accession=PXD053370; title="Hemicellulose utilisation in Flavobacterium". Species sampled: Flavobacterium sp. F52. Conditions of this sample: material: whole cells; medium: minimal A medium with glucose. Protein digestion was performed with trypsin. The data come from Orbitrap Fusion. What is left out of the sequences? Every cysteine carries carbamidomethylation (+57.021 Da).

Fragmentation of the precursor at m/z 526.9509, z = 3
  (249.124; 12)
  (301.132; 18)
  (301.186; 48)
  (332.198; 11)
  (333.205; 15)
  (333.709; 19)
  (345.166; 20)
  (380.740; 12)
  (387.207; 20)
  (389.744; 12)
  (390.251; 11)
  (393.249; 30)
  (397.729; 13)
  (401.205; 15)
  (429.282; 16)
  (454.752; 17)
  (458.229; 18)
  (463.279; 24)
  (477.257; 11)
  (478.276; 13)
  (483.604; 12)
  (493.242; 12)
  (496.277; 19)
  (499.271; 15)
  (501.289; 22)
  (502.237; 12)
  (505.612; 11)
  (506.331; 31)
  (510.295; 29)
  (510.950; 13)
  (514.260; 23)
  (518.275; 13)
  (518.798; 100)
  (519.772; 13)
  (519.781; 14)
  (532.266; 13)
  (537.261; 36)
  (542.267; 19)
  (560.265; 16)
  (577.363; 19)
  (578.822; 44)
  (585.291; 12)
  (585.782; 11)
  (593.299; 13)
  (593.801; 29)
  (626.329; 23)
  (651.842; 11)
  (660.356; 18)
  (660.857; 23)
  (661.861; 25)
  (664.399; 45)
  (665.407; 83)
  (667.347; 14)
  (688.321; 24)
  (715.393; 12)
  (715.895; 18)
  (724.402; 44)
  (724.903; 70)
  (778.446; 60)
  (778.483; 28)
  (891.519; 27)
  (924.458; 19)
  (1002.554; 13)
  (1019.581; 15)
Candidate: MKYHQINSALFVK
ID confidence: firm, 99%
Other candidates: none in contention
PTMs: none
Elemental formula: C73H115N19O18S
Intensity explained: 49%
Precursor neutral mass: 1577.831 Da
Peak identities:
393.249  y3 +FVK
506.331  y4 +L
577.363  y5 +A
664.399  y6 +S
778.446  y7 +N
891.519  y8 +I
1019.581  y9 +Q
510.295  y9(2+)
578.822  y10(2+) +H
660.356  y11(2+) +Y
724.402  y12(2+) +K
560.265  b4
688.321  b5 +Q
401.205  b6(2+) +I
458.229  b7(2+) +N
537.261  b9(2+) +SA
593.801  b10(2+) +L
1002.554  y9-NH3
501.289  y9-H2O(2+)
651.842  y11-NH3(2+)
715.393  y12-H2O(2+)
715.895  y12-NH3(2+)
585.291  b10-NH3(2+)
532.266  a4
332.198  int. ALF
542.267  int. YHQI
660.857  y11(2+)+i
724.903  y12(2+)+i